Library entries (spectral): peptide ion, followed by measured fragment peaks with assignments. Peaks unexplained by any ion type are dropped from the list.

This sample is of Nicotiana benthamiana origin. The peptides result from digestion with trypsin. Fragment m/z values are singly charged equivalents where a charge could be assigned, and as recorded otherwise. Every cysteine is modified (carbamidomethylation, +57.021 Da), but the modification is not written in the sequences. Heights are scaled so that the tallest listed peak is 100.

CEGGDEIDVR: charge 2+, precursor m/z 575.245
102.055/7.53 = imm. E
112.087/6.22 = imm. R-NH3
133.043/37.88 = a1
175.119/35.25 = y1
262.085/35.57 = a2
274.187/50.93 = y2
290.080/20.15 = b2
347.102/7.72 = b3
389.213/8.64 = y3
502.299/7.42 = y4
631.342/17.16 = y5
746.366/5.92 = y6
803.388/18.01 = y7
860.410/100.00 = y8
989.452/17.72 = y9
Reliability: 99%

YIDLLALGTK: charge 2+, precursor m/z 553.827
129.102/4.56 = y1-H2O
130.086/2.05 = y1-NH3
136.076/100.00 = imm. Y
147.113/5.58 = y1
199.180/1.26 = int. LL-CO
201.123/2.67 = int. ID-CO
227.175/1.86 = int. LL
229.118/3.24 = int. ID
249.160/66.46 = a2
277.155/15.08 = b2
305.182/8.52 = y3
342.202/5.44 = int. IDL
392.181/11.53 = b3
413.239/7.51 = int. DLLA
418.266/7.76 = y4
477.270/1.40 = a4
489.303/12.34 = y5
505.264/2.15 = b4
602.387/14.20 = y6
715.471/11.64 = y7
812.486/4.77 = y8-H2O
830.497/90.48 = y8
942.536/6.43 = b9-H2O
943.583/12.72 = y9
Reliability: 99%

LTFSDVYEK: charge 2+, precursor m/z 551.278
102.055/6.03 = imm. E
120.081/53.76 = imm. F
129.102/33.54 = y1-H2O
130.086/10.16 = y1-NH3
136.076/16.60 = imm. Y
147.113/15.78 = y1
187.144/54.69 = a2
197.128/10.33 = b2-H2O
215.139/30.13 = b2
258.145/6.27 = y2-H2O
276.155/8.44 = y2
350.135/6.10 = int. FSD
421.209/5.87 = y3-H2O
439.219/22.20 = y3
449.203/6.08 = int. FSDV
538.288/13.06 = y4
653.313/14.44 = y5
740.346/46.07 = y6
887.414/100.00 = y7
988.460/45.39 = y8
Reliability: 99%